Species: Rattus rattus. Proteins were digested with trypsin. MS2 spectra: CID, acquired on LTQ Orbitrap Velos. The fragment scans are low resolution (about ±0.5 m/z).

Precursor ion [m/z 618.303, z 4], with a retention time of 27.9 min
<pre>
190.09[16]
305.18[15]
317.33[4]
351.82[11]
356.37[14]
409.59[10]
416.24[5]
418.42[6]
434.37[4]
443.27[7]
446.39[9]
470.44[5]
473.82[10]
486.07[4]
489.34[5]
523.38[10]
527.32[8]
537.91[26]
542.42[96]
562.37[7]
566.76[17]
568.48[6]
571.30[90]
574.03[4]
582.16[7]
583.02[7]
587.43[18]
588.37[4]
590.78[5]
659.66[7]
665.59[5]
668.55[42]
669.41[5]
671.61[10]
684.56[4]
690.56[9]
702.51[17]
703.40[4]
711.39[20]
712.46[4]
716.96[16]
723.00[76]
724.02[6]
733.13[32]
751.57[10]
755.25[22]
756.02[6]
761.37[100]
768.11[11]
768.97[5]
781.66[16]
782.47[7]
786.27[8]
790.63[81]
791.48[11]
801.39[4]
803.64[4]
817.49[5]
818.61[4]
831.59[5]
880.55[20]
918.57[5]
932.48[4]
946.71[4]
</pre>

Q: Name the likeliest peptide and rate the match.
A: [Acetyl]-M[Oxidation]DPGK[iTRAQ8plex]DEENRPQPSGPPTR (high, 99%)

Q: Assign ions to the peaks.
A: b1 (190.09), b2 (305.18), y7²⁺ or y3-NH3 (356.37), b5²⁺ (446.39), y4 (470.44), y5 (527.32), y10-H2O²⁺ (537.91), b12³⁺ (587.43), y12²⁺ (668.55), y15³⁺ (671.61), y7 (711.39), y7+i (712.46), y17³⁺ (723.00), y13²⁺ (733.13), y18³⁺ (761.37), b10²⁺ (768.11), y14²⁺ (790.63), b12²⁺ (880.55)

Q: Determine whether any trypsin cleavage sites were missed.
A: 1 altogether: after K5.

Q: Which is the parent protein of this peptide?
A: ERCC excision repair 1, endonuclease non-catalytic subunit (Ercc1, A0ABK0LQQ1, Rattus norvegicus), residues 1 to 19.